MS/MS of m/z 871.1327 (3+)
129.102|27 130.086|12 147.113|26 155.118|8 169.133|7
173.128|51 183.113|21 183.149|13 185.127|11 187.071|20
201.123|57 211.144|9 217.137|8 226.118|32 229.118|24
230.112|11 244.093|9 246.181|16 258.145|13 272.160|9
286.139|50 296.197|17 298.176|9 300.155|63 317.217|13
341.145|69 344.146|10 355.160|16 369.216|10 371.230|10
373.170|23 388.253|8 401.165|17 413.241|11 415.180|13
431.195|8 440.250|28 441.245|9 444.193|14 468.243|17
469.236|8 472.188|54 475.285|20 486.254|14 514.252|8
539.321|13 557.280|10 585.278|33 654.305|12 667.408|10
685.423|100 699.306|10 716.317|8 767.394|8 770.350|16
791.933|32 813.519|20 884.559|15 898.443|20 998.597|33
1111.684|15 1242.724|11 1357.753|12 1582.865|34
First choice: LSLGDLDALMPQDMINAKPISAAVK
Confidence: 0.99
Elemental formula: C114H195N29O36S2
Monoisotopic mass: 2610.3761 Da
Precursor mass error: +0.1 ppm
Share of listed intensity explained: 86%
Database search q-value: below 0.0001
Protein's organism: Proteus mirabilis
Neutral mass: 2610.376 Da
Stretches of unproven order: L1-S2, L3-G4, L6-M10, P11-Q12, P19-I20
Fragment ions:
129.102|27[y1-H2O] 130.086|12[y1-NH3] 147.113|26[y1] 155.118|8[?] 169.133|7[?]
173.128|51[a2] 183.113|21[b2-H2O] 183.149|13[internal PI-CO] 185.127|11[internal AL] 187.071|20[internal DA]
201.123|57[b2] 211.144|9[internal PI] 217.137|8[?] 226.118|32[internal PQ] 229.118|24[internal DL]
230.112|11[internal SAA] 244.093|9[internal QD] 246.181|16[y2] 258.145|13[internal SLG] 272.160|9[internal ISA]
286.139|50[internal LGD] 296.197|17[b3-H2O] 298.176|9[internal PIS] 300.155|63[internal LDA] 317.217|13[y3]
341.145|69[internal PQD] 344.146|10[internal DLD] 355.160|16[?] 369.216|10[internal PISA] 371.230|10[b4]
373.170|23[internal SLGD] 388.253|8[y4] 401.165|17[internal GDLD] 413.241|11[internal LDAL] 415.180|13[internal DLDA]
431.195|8[internal DALM] 440.250|28[internal PISAA] 441.245|9[?] 444.193|14[?] 468.243|17[b5-H2O]
469.236|8[?] 472.188|54[internal MPQD] 475.285|20[y5] 486.254|14[b5] 514.252|8[?]
539.321|13[internal PISAAV] 557.280|10[?] 585.278|33[?] 654.305|12[?] 667.408|10[y7-H2O]
685.423|100[y7] 699.306|10[?] 716.317|8[?] 767.394|8[b8-H2O] 770.350|16[?]
791.933|32[y15²⁺] 813.519|20[y8] 884.559|15[y9] 898.443|20[?] 998.597|33[y10]
1111.684|15[y11] 1242.724|11[y12] 1357.753|12[y13] 1582.865|34[y15]

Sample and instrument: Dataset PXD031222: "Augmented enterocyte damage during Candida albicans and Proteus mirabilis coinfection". Organisms in this study: Candida albicans and Proteus mirabilis HI4320. Conditions of this sample: strain: HI4320; medium: KBM cell culture medium; treatment: none (unconditioned medium); time: 5 h. Protease used: trypsin. Recorded on Q Exactive HF.